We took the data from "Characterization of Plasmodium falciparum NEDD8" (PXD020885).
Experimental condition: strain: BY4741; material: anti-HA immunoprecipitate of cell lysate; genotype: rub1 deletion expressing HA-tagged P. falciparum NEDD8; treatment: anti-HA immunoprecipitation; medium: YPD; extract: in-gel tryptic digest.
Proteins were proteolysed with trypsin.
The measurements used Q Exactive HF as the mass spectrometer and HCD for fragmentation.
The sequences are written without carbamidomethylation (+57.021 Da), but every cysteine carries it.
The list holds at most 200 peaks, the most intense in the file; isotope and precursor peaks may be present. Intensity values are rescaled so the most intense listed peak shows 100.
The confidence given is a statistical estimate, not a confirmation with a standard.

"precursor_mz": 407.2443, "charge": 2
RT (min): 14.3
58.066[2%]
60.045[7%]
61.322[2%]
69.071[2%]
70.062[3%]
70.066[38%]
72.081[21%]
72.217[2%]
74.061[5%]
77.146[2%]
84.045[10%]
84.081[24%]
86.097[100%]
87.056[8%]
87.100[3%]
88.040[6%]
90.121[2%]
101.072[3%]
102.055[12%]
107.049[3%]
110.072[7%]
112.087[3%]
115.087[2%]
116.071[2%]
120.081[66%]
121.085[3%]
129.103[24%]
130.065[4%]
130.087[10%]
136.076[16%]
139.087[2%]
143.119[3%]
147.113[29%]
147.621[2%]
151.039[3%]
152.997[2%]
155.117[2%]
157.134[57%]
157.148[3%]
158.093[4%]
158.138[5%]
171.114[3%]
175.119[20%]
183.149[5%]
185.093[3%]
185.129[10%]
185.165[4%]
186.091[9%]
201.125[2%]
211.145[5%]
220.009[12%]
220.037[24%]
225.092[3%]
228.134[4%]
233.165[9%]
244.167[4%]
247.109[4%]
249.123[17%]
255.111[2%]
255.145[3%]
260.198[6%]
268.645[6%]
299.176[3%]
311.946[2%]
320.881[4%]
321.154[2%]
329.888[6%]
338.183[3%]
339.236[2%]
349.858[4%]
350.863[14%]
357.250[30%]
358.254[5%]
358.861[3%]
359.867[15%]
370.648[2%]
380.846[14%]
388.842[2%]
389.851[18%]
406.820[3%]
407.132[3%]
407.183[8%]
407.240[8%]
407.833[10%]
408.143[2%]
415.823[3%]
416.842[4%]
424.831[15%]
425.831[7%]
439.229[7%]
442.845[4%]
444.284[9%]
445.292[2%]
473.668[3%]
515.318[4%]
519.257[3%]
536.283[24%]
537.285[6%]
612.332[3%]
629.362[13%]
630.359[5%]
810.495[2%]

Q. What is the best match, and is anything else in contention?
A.
  ALNASPLK, probability 0.99

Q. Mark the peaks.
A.
86.097 immonium L/I
157.134 a2
70.066 immonium P
357.250 y3
147.113 y1
536.283 b6-H2O
129.103 y1-H2O
84.081 immonium K-NH3
629.362 y6
185.129 b2
130.087 y1-NH3
444.284 y4
87.056 immonium N
439.229 b5-H2O
60.045 immonium S
537.285 b6-H2O 13C
260.198 y2
630.359 y6 13C
158.138 a2 13C
358.254 y3 13C
515.318 y5
87.100 immonium L/I 13C
612.332 y6-NH3
339.236 y3-H2O